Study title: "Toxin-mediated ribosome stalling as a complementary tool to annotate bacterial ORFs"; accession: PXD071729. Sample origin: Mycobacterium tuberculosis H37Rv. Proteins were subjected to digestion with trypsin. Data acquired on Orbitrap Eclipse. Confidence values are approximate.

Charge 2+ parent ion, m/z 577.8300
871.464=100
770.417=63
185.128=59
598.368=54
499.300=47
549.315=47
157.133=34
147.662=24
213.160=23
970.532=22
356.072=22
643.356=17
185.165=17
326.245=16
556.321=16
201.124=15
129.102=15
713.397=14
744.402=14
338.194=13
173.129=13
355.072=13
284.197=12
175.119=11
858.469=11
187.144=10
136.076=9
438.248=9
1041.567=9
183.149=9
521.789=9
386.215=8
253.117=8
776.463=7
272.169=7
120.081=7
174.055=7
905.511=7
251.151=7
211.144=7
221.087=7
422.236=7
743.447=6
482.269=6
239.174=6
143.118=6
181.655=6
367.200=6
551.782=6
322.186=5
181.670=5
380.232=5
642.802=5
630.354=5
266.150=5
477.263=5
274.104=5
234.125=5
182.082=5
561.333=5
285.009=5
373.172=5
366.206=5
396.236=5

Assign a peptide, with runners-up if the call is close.
  LAVTGDVPNLR (prob. 99%)

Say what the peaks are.
157.13 → a2
173.13 → internal VT-CO
175.12 → y1
185.13 → b2
201.12 → internal VT
274.10 → internal TGD
284.20 → b3
373.17 → internal VTGD
482.27 → y4-NH3
499.30 → y4
598.37 → y5
713.40 → y6
770.42 → y7
871.46 → y8
970.53 → y9
1041.57 → y10

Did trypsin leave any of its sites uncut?
No missed cleavages.